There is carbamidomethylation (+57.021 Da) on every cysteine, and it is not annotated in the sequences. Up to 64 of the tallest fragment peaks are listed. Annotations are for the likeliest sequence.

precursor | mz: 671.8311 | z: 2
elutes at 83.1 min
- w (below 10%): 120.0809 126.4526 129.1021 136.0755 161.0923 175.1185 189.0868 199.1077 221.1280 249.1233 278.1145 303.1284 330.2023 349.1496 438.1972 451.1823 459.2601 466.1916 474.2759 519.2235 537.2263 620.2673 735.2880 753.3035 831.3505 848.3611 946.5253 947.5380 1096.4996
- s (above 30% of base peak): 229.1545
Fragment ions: y2 +PL at 229.1545; y3 +T at 330.2023; b2 +TS at 189.0868; b3 +N at 303.1284; b4 +Y at 466.1916; b5 +A at 537.2263; b7 +TD at 753.3035; y4-H2O at 459.2601; b5-H2O at 519.2235; b6-H2O at 620.2673; b7-H2O at 735.2880; b10-H2O at 1096.4996; a2 at 161.0923; a4 at 438.1972; int TP at 199.1077; int FT-CO at 221.1280; int FT at 249.1233; int NY at 278.1145; int NYA at 349.1496; int YATD at 451.1823; Imm-F at 120.0809; Imm-Y at 136.0755
Match: TSNYATDIFTPL
Reliability: 99%
Calculated monoisotopic mass: 1341.6452 Da
Error: +1.8 ppm
Bonds covered: 7 of 11
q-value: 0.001
Specificity: one end was not made by the enzyme
Stretches of unproven order: T1-S2, T6-D7, I8-F9, P11-L12

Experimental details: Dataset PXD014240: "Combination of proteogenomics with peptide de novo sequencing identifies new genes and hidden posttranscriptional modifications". Organism(s): Sordaria macrospora. Conditions of this sample: strain: R19027 (wild type); genotype: wild type; genome: PRJNA391581; material: mycelium; time: 7 days; medium: BMM liquid medium; method: trypsin digestion, pH 8. Enzyme: trypsin.